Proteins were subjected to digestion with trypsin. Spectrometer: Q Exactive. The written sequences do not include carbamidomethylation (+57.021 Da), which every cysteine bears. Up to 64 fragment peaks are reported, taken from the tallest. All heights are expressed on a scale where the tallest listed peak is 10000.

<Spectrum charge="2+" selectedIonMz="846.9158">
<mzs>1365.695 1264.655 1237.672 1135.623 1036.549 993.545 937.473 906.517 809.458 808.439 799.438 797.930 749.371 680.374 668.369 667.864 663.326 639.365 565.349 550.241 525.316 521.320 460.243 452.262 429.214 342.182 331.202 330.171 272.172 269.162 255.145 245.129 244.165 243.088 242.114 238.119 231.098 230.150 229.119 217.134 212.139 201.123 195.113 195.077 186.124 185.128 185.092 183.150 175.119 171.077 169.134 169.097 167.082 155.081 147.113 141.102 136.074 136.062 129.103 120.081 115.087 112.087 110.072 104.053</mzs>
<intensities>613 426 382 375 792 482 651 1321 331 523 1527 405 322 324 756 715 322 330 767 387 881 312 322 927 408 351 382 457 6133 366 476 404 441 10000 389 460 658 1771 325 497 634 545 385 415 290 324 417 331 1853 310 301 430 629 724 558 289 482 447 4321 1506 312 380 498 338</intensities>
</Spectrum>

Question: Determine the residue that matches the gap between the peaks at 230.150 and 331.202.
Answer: Here the gap is 101.052, a match for threonine (T) with its residue mass of 101.048.

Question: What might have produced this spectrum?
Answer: TKTEVVEQDLPT[+79.9663]PR
Certainty: very strong, 99%

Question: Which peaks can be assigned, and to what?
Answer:
m/z 112.087: R-NH3 immonium
m/z 175.119: y1
m/z 212.139: b2-H2O
m/z 230.150: b2
m/z 255.145: y2-NH3
m/z 272.172: y2
m/z 331.202: b3
m/z 452.262: y4-H3PO4
m/z 460.243: b4
m/z 550.241: y4
m/z 565.349: y5-H3PO4
m/z 663.326: y5
m/z 680.374: y6-H3PO4
m/z 797.930: precursor-H3PO4++
m/z 808.439: y7-H3PO4
m/z 937.473: y8-H3PO4
m/z 1036.549: y9-H3PO4
m/z 1135.623: y10-H3PO4
m/z 1264.655: y11-H3PO4
m/z 1365.695: y12-H3PO4

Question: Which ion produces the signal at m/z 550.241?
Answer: At m/z 550.241: y4, corresponding to the last 4 residues (PTPR), charge 1+.

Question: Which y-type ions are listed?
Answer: y1, y2, y4 and y5.

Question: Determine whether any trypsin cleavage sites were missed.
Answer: Yes, 1: after K2.